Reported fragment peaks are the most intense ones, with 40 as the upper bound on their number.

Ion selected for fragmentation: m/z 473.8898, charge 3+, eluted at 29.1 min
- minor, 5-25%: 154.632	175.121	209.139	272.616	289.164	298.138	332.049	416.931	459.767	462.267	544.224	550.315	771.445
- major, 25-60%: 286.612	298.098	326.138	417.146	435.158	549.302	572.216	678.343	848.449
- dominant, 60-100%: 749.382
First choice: HC(+57.02)HHVAESSLSR (very high, 99%)
Mods: carbamidomethylation on C2
Error: +0.2 ppm
Share of listed intensity explained: 77%
Protein: F-box/LRR-repeat protein 15 (FBXL15, Q9H469)
Protein positions: 254-265
Protein's organism: Homo sapiens
Fragment ions: 175.121 [y1], 286.612 [b4²⁺], 298.098 [b2], 417.146 [b3-H2O], 435.158 [b3], 462.267 [y4], 544.224 [a4], 549.302 [y5], 572.216 [b4], 678.343 [y6], 749.382 [y7], 848.449 [y8]

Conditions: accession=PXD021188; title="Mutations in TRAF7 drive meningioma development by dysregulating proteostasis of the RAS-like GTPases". The biological source of the sample is Homo sapiens. Conditions of this sample: material: primary meningeal cells; extract: tryptic digest, total proteome. Cleavage enzyme: trypsin. Instrument = Q Exactive HF.